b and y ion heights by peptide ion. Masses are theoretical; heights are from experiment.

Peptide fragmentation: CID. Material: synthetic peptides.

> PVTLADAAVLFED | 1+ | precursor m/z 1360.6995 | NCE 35
411.26 : 2 b4; 482.30 : 4 b5; 523.24 : 2 y4; 597.32 : 18 b6; 622.31 : 2 y5;
668.36 : 5 b7; 739.40 : 54 b8; 764.38 : 2 y7; 838.47 : 91 b9; 950.45 : 2 y9;
951.55 : 100 b10; 1063.53 : 2 y10; 1098.62 : 73 b11; 1164.58 : 1 y11; 1227.66 : 63 b12

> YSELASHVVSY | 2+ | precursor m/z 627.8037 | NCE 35
182.08 : 8 y1; 251.10 : 10 b2; 269.11 : 52 y2; 346.17 : 6 y6(2+); 368.18 : 3 y3;
380.15 : 5 b3; 381.69 : 4 y7(2+); 438.23 : 1 y8(2+); 444.22 : 5 b8(2+); 467.25 : 4 y4;
493.23 : 14 b4; 502.76 : 4 y9(2+); 537.27 : 51 b10(2+); 546.27 : 19 y10(2+); 564.27 : 16 b5;
604.31 : 10 y5; 651.30 : 2 b6; 691.34 : 21 y6; 762.38 : 15 y7; 788.36 : 4 b7;
875.46 : 13 y8; 887.43 : 14 b8; 986.49 : 100 b9; 1004.50 : 7 y9; 1073.53 : 21 b10;
1091.54 : 4 y10

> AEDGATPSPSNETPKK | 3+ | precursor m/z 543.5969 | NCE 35
201.09 : 7 b2; 316.11 : 3 b3; 444.17 : 2 b5; 450.74 : 3 y8(2+); 593.31 : 7 y11(2+);
657.34 : 8 y13(2+); 714.85 : 100 y14(2+); 779.37 : 2 y15(2+); 900.48 : 2 y8

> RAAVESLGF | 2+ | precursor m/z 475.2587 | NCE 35
166.09 : 40 y1; 223.11 : 60 y2; 299.18 : 2 b3; 336.19 : 11 y3; 364.21 : 6 b7(2+);
392.72 : 42 b8(2+); 398.25 : 12 b4; 423.22 : 12 y4; 527.29 : 16 b5; 552.27 : 11 y5;
614.33 : 13 b6; 651.33 : 2 y6; 722.37 : 1 y7; 727.41 : 100 b7; 784.43 : 72 b8

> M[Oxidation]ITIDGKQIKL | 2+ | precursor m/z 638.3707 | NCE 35
260.20 : 21 y2; 261.13 : 5 b2; 362.17 : 3 b3; 388.20 : 3 b7(2+); 457.79 : 5 y8(2+);
508.78 : 11 b9(2+); 564.85 : 18 y10(2+); 572.82 : 5 b10(2+); 590.29 : 5 b5; 629.43 : 100 y5;
686.46 : 5 y6; 801.48 : 11 y7; 914.57 : 8 y8; 1015.61 : 11 y9; 1016.54 : 8 b9;
1128.70 : 16 y10

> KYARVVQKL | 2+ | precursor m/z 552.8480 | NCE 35
260.20 : 9 y2; 292.17 : 2 b2; 388.26 : 2 y3; 423.25 : 9 b7(2+); 487.32 : 100 y4;
488.80 : 22 y8(2+); 519.30 : 3 b4; 586.39 : 1 y5; 618.37 : 2 b5; 717.44 : 18 b6;
742.49 : 2 y6; 813.53 : 10 y7; 845.50 : 44 b7; 976.59 : 14 y8

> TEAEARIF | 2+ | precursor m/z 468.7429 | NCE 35
166.09 : 5 y1; 231.10 : 47 b2; 279.17 : 4 y2; 302.13 : 10 b3; 329.66 : 2 b6(2+);
353.70 : 2 y6(2+); 386.20 : 10 b7(2+); 418.22 : 3 y7(2+); 431.18 : 8 b4; 435.27 : 6 y3;
502.21 : 2 b5; 506.31 : 18 y4; 635.35 : 19 y5; 658.32 : 8 b6; 706.39 : 100 y6;
771.40 : 13 b7

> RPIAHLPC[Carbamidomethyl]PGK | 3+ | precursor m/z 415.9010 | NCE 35
279.64 : 23 y5(2+); 288.17 : 74 b5(2+); 301.19 : 15 y3; 336.18 : 19 y6(2+); 344.72 : 62 b6(2+);
367.25 : 1 b3; 393.24 : 2 b7(2+); 404.71 : 4 y7(2+); 438.28 : 15 b4; 461.22 : 2 y4;
473.26 : 11 b8(2+); 545.30 : 2 y10(2+); 550.30 : 14 b10(2+); 558.27 : 100 y5; 575.34 : 64 b5;
671.35 : 9 y6; 688.43 : 12 b6

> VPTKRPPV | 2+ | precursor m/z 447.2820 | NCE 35
197.13 : 3 b2; 298.18 : 1 b3; 312.19 : 5 y3; 340.22 : 14 b6(2+); 349.22 : 9 y6(2+);
388.74 : 5 b7(2+); 397.75 : 100 y7(2+); 426.27 : 1 b4; 468.29 : 4 y4; 582.37 : 3 b5;
596.39 : 5 y5; 697.44 : 15 y6; 794.49 : 3 y7

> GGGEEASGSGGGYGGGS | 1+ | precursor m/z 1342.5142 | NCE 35
497.20 : 6 y6; 501.19 : 6 b6; 554.22 : 4 y7; 611.24 : 22 y8; 698.27 : 36 y9;
732.28 : 11 b9; 755.30 : 100 y10; 789.30 : 18 b10; 842.33 : 68 y11; 846.32 : 19 b11;
903.34 : 22 b12; 913.36 : 25 y12; 1042.41 : 14 y13; 1066.41 : 100 b13; 1123.43 : 49 b14;
1180.45 : 72 b15; 1228.47 : 43 y15; 1237.47 : 58 b16; 1285.49 : 7 y16

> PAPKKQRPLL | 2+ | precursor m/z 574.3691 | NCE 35
342.24 : 2 y3; 441.80 : 2 y7(2+); 490.32 : 100 y8(2+); 498.34 : 3 y4; 508.82 : 6 b9(2+);
522.34 : 1 b5; 525.84 : 11 y9(2+); 626.40 : 8 y5; 754.49 : 12 y6; 806.50 : 3 b7;
882.59 : 2 y7; 979.64 : 5 y8

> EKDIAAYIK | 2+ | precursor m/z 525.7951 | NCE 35
243.63 : 3 b4(2+); 247.65 : 2 y4(2+); 258.14 : 5 b2; 260.20 : 19 y2; 279.15 : 1 b5(2+);
283.17 : 2 y5(2+); 314.67 : 2 b6(2+); 339.71 : 2 y6(2+); 373.17 : 9 b3; 396.20 : 4 b7(2+);
397.23 : 4 y7(2+); 423.26 : 22 y3; 452.74 : 6 b8(2+); 461.27 : 35 y8(2+); 486.26 : 9 b4;
494.30 : 58 y4; 557.29 : 2 b5; 565.33 : 74 y5; 628.33 : 5 b6; 678.42 : 35 y6;
791.39 : 13 b7; 793.45 : 100 y7; 904.48 : 11 b8; 921.54 : 3 y8